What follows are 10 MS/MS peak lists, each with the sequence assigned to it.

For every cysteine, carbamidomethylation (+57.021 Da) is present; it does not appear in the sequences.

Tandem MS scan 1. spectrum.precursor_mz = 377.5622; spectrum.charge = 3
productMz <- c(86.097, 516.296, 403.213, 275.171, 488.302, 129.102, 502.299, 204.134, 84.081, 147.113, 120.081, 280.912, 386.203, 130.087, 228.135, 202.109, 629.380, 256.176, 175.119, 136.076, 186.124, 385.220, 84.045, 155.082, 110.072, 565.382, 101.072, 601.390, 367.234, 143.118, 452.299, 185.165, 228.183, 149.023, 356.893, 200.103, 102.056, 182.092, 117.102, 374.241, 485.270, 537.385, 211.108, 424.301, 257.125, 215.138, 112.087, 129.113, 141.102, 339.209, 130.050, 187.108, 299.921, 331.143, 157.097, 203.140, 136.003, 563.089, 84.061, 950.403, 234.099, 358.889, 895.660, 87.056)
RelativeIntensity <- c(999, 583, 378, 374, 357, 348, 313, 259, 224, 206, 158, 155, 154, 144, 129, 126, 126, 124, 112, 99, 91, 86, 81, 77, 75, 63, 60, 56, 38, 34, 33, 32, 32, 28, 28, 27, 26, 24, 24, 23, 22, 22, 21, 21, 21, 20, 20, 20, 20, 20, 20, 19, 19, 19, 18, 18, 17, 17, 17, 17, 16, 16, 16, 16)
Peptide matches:
#1 RVM[Oxidation]LLVQAGK, firm
Peaks accounted for: 86.097: L/I immonium; 516.296: b4; 403.213: b3; 275.171: y3; 488.302: a4; 129.102: y1-H2O; 502.299: y5; 204.134: y2; 84.081: K-NH3 immonium; 147.113: y1; 120.081: b2-NH3++; 386.203: y4-NH3; 130.087: y1-NH3; 228.135: internal VQ; 202.109: b3++; 629.380: b5; 256.176: b2; 186.124: y2-H2O; 385.220: y4-H2O; 84.045: Q-NH3 immonium; 565.382: b5-CH4SO; 101.072: Q immonium; 601.390: a5; 452.299: b4-CH4SO; 228.183: a2; 200.103: internal QA; 485.270: y5-NH3; 257.125: internal QAG; 112.087: R-NH3 immonium; 129.113: a1; 187.108: y2-NH3

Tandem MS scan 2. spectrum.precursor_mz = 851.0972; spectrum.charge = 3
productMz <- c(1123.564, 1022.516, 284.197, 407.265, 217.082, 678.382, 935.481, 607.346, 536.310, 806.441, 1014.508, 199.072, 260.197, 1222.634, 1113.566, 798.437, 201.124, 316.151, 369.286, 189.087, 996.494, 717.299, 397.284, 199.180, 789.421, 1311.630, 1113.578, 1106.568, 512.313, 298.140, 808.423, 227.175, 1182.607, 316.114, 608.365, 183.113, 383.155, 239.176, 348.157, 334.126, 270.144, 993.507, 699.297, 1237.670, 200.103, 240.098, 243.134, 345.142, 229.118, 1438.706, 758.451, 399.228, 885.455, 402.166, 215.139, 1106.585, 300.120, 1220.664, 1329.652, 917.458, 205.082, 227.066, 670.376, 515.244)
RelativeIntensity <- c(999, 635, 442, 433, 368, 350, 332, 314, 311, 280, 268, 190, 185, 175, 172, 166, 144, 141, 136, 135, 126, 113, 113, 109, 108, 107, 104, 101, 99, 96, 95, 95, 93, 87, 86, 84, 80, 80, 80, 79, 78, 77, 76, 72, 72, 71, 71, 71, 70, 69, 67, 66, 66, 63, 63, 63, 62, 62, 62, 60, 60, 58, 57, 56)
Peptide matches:
#1 LGLIDSAQSEVSEVTSEQAAEFLK, firm
Peaks accounted for: 1123.564: y10; 1022.516: y9; 284.197: b3; 407.265: y3; 217.082: internal SE; 678.382: y6; 935.481: y8; 607.346: y5; 536.310: y4; 806.441: y7; 1014.508: b10; 199.072: internal SE-H2O; 260.197: y2; 1222.634: y11; 798.437: b8; 201.124: internal VT; 316.151: internal IDS; 369.286: a4; 189.087: internal TS; 996.494: b10-H2O; 397.284: b4; 199.180: internal LI-CO; 789.421: y7-NH3; 1113.578: b11; 512.313: b5; 298.140: internal IDS-H2O; 227.175: internal LI; 1182.607: b12-H2O; 183.113: internal VT-H2O; 348.157: internal AEF; 200.103: internal AQ; 345.142: internal QSE; 229.118: internal ID; 1438.706: y13; 1329.652: b13; 670.376: b7

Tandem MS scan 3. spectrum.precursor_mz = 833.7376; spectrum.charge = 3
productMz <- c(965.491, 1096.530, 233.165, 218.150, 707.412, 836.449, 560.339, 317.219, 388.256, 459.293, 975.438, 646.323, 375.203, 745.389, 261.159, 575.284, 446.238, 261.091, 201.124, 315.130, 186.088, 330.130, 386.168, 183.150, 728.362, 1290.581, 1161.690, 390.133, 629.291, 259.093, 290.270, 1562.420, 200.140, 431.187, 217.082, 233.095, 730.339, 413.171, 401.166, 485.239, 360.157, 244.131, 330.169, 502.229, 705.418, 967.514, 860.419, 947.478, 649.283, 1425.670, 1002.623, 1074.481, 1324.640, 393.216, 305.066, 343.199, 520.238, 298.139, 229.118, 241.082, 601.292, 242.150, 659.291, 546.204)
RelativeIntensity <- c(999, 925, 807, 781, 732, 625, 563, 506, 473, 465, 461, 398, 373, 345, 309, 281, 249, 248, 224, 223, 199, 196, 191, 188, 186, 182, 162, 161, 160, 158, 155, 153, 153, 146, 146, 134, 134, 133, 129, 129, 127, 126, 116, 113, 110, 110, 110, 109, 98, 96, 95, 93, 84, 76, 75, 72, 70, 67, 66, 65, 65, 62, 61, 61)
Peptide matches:
#1 FINAEAVDDVTDLMEEFTAAVAK, firm
Peaks accounted for: 965.491: y9; 1096.530: y10; 233.165: a2; 218.150: y2; 707.412: y7; 836.449: y8; 560.339: y6; 317.219: y3; 388.256: y4; 459.293: y5; 975.438: b9; 646.323: b6; 375.203: b3; 745.389: b7; 261.159: b2; 575.284: b5; 446.238: b4; 261.091: internal ME; 201.124: y2-NH3; 315.130: internal NAE; 186.088: internal NA; 330.130: internal VDD; 386.168: internal NAEA; 728.362: b7-NH3; 1290.581: b12; 390.133: internal MEE; 629.291: b6-NH3; 259.093: internal EE; 200.140: y2-H2O; 217.082: internal TD; 233.095: internal ME-CO; 401.166: internal AVDD; 360.157: internal DLM; 244.131: internal TAA; 860.419: b8; 947.478: y9-H2O; 1324.640: y12; 343.199: internal TAAV; 229.118: internal DL; 241.082: internal EE-H2O; 242.150: internal AAV

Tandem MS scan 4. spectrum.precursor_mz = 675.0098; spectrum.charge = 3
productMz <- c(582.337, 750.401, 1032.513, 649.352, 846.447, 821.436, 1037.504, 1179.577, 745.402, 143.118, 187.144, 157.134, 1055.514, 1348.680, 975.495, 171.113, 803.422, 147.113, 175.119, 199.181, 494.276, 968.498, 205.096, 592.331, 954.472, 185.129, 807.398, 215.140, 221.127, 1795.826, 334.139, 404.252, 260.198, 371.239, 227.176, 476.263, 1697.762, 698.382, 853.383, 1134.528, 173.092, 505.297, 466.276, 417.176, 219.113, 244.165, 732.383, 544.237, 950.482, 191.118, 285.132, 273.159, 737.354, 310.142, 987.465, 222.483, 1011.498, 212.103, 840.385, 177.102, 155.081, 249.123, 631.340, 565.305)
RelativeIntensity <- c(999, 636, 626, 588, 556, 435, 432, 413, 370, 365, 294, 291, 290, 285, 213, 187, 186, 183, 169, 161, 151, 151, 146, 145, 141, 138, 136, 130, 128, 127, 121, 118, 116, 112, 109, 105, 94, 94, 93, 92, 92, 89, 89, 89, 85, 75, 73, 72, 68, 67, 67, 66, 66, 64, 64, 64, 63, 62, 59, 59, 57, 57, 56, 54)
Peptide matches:
#1 ALATHPSEFTFATGSTGSIK, firm
Peaks accounted for: 750.401: y8; 649.352: y7; 821.436: y9; 1037.504: b10-H2O; 157.134: a2; 1055.514: b10; 803.422: y9-H2O; 147.113: y1; 494.276: b5; 968.498: y10; 592.331: y6; 954.472: b9; 185.129: b2; 807.398: b8; 404.252: y4; 260.198: y2; 476.263: b5-H2O; 505.297: y5; 466.276: a5; 732.383: y8-H2O; 950.482: y10-H2O; 631.340: y7-H2O

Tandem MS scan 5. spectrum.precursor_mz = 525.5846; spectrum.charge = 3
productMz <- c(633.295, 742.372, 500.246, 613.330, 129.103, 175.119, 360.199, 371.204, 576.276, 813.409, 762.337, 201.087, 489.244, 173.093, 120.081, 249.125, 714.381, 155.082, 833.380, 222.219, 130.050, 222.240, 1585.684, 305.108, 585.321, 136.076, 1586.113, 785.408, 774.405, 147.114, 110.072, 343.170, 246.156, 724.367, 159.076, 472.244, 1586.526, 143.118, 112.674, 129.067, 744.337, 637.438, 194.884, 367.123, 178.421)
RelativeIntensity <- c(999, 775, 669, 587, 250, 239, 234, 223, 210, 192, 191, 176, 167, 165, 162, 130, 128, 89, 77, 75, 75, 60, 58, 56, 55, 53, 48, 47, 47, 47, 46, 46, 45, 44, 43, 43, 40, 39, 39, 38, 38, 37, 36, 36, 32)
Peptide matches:
#1 RVDELEAEGSENAR, firm
Peaks accounted for: 633.295: y6; 742.372: b6; 500.246: b4; 613.330: b5; 175.119: y1; 360.199: y3; 371.204: b3; 576.276: y5; 813.409: b7; 762.337: y7; 201.087: internal EA; 489.244: y4; 173.093: internal EA-CO; 714.381: a6; 833.380: y8; 343.170: y3-NH3; 246.156: y2; 724.367: b6-H2O

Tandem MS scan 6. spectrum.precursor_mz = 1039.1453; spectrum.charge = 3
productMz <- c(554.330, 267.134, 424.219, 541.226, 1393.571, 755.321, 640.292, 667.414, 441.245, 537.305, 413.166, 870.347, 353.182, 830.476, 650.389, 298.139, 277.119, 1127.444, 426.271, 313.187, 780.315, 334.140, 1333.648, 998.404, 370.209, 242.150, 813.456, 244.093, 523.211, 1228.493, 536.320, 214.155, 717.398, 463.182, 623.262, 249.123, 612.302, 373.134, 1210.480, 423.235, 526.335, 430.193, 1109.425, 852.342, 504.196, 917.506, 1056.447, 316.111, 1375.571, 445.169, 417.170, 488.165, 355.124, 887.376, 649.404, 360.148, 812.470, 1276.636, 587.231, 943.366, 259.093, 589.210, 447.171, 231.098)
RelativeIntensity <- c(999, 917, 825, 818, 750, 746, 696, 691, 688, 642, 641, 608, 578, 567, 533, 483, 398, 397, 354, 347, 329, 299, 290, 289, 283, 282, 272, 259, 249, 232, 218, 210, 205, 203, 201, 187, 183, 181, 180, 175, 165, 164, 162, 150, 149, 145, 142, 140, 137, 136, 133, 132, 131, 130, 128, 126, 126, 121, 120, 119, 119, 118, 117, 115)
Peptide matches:
#1 QIQAILYSTEEGFEIPAEDQVDDQETF, good
Peaks accounted for: 554.330: b5; 267.134: y2; 424.219: b4-NH3; 541.226: internal PAEDQ; 1393.571: y12; 640.292: internal PAEDQV; 667.414: b6; 441.245: b4; 537.305: b5-NH3; 413.166: internal PAED; 353.182: b3-NH3; 830.476: b7; 650.389: b6-NH3; 298.139: internal PAE; 277.119: internal FE; 426.271: internal IQAI; 313.187: internal IQA; 334.140: internal EGF; 1333.648: b12; 370.209: b3; 242.150: b2; 813.456: b7-NH3; 244.093: internal DQ; 536.320: b5-H2O; 214.155: a2; 463.182: internal EEGF; 249.123: y2-H2O; 373.134: internal EDQ; 423.235: b4-H2O; 526.335: a5; 917.506: b8; 316.111: internal EEG; 1375.571: y12-H2O; 488.165: internal DDQE; 355.124: internal EDQ-H2O; 649.404: b6-H2O; 812.470: b7-H2O; 1276.636: b11; 259.093: internal EE; 447.171: internal STEE; 231.098: internal TE

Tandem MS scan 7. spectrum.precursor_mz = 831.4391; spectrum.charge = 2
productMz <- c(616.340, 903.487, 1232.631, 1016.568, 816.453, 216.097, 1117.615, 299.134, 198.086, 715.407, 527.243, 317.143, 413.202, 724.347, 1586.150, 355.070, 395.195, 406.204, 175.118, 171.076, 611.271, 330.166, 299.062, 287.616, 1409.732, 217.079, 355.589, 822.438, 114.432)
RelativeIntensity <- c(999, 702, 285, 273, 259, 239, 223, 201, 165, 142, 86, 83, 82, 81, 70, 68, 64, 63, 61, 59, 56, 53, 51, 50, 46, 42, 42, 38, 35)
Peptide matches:
#1 QSTLDTLSTVPLSSGR, firm
Peaks accounted for: 616.340: y6; 903.487: y9; 1232.631: y12; 1016.568: y10; 816.453: y8; 216.097: b2; 1117.615: y11; 299.134: b3-H2O; 198.086: b2-H2O; 715.407: y7; 527.243: b5-H2O; 317.143: b3; 413.202: b4-NH3; 406.204: y4; 175.118: y1; 330.166: internal TLD; 217.079: internal DT

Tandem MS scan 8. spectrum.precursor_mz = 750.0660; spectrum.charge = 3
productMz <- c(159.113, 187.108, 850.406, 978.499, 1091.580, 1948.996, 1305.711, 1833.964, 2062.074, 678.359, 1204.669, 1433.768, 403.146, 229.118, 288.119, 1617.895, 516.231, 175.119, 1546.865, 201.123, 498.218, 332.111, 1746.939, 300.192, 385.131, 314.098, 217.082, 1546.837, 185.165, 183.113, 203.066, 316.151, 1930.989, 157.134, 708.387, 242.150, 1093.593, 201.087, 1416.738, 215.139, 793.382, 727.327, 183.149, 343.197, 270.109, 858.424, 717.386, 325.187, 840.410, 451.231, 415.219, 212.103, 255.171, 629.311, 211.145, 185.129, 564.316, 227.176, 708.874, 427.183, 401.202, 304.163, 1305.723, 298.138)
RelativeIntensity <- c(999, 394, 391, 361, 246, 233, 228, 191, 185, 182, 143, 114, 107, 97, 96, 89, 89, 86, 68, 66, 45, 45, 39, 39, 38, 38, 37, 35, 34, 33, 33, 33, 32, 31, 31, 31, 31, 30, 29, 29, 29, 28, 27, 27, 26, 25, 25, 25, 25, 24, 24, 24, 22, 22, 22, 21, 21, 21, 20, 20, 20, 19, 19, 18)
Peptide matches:
#1 SVIDSEALQTLIKGDNLFER, firm
Peaks accounted for: 159.113: a2; 187.108: b2; 850.406: y7; 978.499: y8; 1091.580: y9; 1948.996: y17; 1305.711: y11; 1833.964: y16; 2062.074: y18; 678.359: y5; 1204.669: y10; 1433.768: y12; 403.146: internal DSEA; 229.118: internal ID; 288.119: internal SEA; 1617.895: y14; 175.119: y1; 1546.865: y13; 201.123: internal ID-CO; 332.111: internal DSE; 1746.939: y15; 300.192: b3; 314.098: internal DSE-H2O; 217.082: internal SE; 203.066: internal DS; 316.151: internal IDS; 1930.989: y17-H2O; 157.134: internal AL-CO; 708.387: y12-H2O++; 242.150: internal LQ; 201.087: internal EA; 1416.738: y12-NH3; 215.139: internal TL; 793.382: y6; 343.197: internal LQT; 270.109: internal SEA-H2O; 717.386: y12++; 325.187: internal LQT-H2O; 451.231: y3; 415.219: b4; 185.129: internal AL; 564.316: y4; 227.176: internal LI; 708.874: y12-NH3++; 401.202: internal SEAL; 304.163: y2; 298.138: internal IDS-H2O

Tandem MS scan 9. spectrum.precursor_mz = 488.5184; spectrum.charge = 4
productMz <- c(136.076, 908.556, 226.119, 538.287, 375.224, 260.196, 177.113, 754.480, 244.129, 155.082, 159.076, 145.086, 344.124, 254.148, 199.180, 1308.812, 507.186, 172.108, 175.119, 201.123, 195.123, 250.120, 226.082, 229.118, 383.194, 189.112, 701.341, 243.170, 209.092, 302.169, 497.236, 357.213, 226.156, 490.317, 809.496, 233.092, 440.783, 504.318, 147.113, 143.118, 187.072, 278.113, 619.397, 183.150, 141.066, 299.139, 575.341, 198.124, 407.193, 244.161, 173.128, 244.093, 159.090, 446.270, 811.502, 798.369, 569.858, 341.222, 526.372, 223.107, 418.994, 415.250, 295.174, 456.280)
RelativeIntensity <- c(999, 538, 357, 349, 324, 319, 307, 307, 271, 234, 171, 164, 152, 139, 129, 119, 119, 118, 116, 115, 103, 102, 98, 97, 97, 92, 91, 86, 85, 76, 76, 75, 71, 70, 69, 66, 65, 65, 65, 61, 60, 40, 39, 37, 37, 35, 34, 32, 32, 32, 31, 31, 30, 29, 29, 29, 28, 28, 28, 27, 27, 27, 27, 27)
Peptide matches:
#1 DAGFDHAVVVRPGAILGTR, good
Peaks accounted for: 159.076: a2; 1308.812: y13; 175.119: y1; 226.082: b3-H2O; 187.072: b2; 619.397: y12++; 244.093: b3; 446.270: y4; 569.858: y11++

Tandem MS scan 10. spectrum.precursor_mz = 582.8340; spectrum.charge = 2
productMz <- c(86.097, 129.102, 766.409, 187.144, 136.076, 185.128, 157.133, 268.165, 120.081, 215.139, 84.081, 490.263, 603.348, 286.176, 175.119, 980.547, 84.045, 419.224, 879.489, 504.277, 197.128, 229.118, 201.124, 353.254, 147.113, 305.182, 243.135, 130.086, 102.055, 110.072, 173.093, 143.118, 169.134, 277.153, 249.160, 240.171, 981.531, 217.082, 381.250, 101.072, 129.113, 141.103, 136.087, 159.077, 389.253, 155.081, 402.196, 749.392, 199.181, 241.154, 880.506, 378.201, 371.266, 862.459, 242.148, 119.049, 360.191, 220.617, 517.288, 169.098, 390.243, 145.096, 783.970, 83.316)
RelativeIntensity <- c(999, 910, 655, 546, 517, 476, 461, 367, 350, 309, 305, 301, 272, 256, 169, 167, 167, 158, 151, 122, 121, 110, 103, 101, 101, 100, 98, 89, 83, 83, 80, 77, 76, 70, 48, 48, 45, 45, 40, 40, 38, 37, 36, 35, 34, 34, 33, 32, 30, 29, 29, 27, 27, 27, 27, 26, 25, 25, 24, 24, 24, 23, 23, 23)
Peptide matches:
#1 LATLYLANGTK, firm
Peaks accounted for: 86.097: L/I immonium; 129.102: y1-H2O; 766.409: y7; 187.144: internal TL-CO; 136.076: Y immonium; 185.128: b2; 157.133: a2; 268.165: b3-H2O; 215.139: internal TL; 84.081: K-NH3 immonium; 490.263: y5; 603.348: y6; 286.176: b3; 980.547: y9; 419.224: y4; 879.489: y8; 197.128: internal TL-H2O; 147.113: y1; 305.182: y3; 130.086: y1-NH3; 173.093: internal AT; 277.153: internal LY; 249.160: internal LY-CO; 381.250: b4-H2O; 159.077: internal GT; 155.081: internal AT-H2O; 402.196: y4-NH3; 378.201: internal TLY; 862.459: y8-NH3; 360.191: internal TLY-H2O; 517.288: y10-H2O++; 145.096: internal AT-CO

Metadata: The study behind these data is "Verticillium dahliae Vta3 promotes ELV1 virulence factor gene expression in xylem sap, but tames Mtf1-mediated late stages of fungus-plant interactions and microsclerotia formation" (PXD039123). The sample under study is from Verticillium dahliae JR2. The study examines how the transcription factor Vta3 of the tomato wilt fungus Verticillium dahliae controls virulence genes and the regulator Mtf1. For proteomics, GFP-Trap pull-downs from the wild type, a free-GFP strain and a Vta3-GFP strain tested whether Mtf1 co-purifies with Vta3. Protein cleavage by trypsin. MS/MS acquired on Q Exactive HF. The software merged each recognised isotope cluster into one peak at charge 1.